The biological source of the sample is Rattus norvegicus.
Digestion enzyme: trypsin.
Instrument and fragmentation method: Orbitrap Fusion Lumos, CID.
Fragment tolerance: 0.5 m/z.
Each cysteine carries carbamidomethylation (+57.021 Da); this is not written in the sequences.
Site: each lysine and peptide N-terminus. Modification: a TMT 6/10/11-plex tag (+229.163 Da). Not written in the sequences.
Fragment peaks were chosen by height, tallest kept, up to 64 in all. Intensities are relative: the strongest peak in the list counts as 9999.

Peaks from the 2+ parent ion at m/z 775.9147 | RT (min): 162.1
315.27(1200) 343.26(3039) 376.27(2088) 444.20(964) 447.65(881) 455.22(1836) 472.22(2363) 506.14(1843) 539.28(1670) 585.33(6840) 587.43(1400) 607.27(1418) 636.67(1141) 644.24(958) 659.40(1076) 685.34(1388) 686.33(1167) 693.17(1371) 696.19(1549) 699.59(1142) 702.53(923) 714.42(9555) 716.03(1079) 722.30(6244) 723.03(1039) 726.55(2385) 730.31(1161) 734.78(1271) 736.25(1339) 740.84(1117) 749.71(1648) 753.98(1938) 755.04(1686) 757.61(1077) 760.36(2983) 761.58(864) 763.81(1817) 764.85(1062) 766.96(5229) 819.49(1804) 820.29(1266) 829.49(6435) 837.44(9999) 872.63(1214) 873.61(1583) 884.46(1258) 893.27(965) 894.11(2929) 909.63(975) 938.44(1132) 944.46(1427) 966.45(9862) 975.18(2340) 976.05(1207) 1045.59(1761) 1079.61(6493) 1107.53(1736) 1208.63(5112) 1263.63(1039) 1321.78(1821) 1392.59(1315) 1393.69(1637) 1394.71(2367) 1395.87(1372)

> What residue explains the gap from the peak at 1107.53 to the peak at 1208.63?
Observed difference: 101.10. Matching residue: threonine (T). Residue mass: 101.05.

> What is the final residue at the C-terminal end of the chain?
It is arginine (R).

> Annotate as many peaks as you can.
y4 (472.22); y5 (585.33); y6 (714.42); y7 (829.49); y8 (944.46); y9 (1107.53); y10 (1208.63); b1 (343.26); b2 (444.20); b3 (607.27); b4 (722.30); b5 (837.44); b6 (966.45); b7 (1079.61); b9 (1263.63); y4-NH3 (455.22); b5-H2O (819.49); a1 (315.27); a6 (938.44); prec-H2O++ (766.96)

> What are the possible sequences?
LTYDDEIPSLR
Match probability: 0.99